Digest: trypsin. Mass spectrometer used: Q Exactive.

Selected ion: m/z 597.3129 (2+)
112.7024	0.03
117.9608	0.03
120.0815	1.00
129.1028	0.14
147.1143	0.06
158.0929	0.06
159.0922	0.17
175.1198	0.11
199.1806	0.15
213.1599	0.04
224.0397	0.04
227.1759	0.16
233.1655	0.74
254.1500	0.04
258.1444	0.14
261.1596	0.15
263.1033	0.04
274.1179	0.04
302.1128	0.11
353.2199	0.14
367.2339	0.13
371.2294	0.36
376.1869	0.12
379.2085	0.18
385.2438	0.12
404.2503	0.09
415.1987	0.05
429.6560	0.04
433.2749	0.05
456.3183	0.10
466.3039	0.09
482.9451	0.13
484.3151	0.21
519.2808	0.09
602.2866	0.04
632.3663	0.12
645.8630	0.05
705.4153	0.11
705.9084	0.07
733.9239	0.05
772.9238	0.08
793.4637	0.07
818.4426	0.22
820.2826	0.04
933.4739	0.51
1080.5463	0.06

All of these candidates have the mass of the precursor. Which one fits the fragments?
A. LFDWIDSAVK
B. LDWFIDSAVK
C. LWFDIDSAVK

Result: A, LFDWIDSAVK. Matched b and y ions by option: 9 for A, 6 for B and 5 for C.

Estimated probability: 0.99
Assignments: 120.0815 imm. F, 129.1028 y1-H2O, 147.1143 y1, 159.0922 imm. W, 233.1655 a2, 258.1444 internal SAV, 261.1596 b2, 263.1033 internal FD, 274.1179 internal DW-CO, 302.1128 internal DW, 376.1869 b3, 404.2503 y4, 415.1987 internal DWI, 519.2808 y5, 632.3663 y6, 818.4426 y7, 933.4739 y8, 1080.5463 y9